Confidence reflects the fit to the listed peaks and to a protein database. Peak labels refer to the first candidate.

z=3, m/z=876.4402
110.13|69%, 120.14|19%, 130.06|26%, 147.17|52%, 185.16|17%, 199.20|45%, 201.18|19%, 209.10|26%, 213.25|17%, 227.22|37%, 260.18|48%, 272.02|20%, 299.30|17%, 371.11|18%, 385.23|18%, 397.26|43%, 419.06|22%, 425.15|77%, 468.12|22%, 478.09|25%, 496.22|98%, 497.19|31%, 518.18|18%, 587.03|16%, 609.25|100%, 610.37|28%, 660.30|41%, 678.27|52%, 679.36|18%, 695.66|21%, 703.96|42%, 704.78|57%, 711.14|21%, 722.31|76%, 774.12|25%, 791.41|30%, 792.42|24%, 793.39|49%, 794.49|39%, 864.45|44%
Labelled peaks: 147.17: y1 +K, 260.18: y2 +I, 518.18: y4 +EE, 678.27: y5 +C(+57.02), 791.41: y6 +L, 703.96: y11²⁺, 425.15: b4, 213.25: b4²⁺, 496.22: b5 +A, 609.25: b6 +I, 722.31: b7 +I, 793.39: b8 +A, 397.26: b8²⁺, 864.45: b9 +A, 130.06: y1-NH3, 478.09: b5-H2O, 660.30: b13²⁺ or y5-H2O, 110.13: imm(H), 120.14: imm(F), 497.19: b5 iso1, 610.37: b6 iso1, 679.36: y5 iso1
Candidate peptides:
  DTAHAIIAAELDPEFNKLC(+57.02)EEIK | 99%
PTMs: carbamidomethylation on C19 | Theoretical neutral mass: 2626.2949 Da | Precursor mass error: +1.5 ppm | Measured neutral mass: 2626.299 Da

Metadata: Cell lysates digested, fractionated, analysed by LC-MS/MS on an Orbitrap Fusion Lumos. Cleaved with trypsin. MS used: Orbitrap Fusion Lumos. Fragment masses are of low resolution, good to about 0.5 m/z.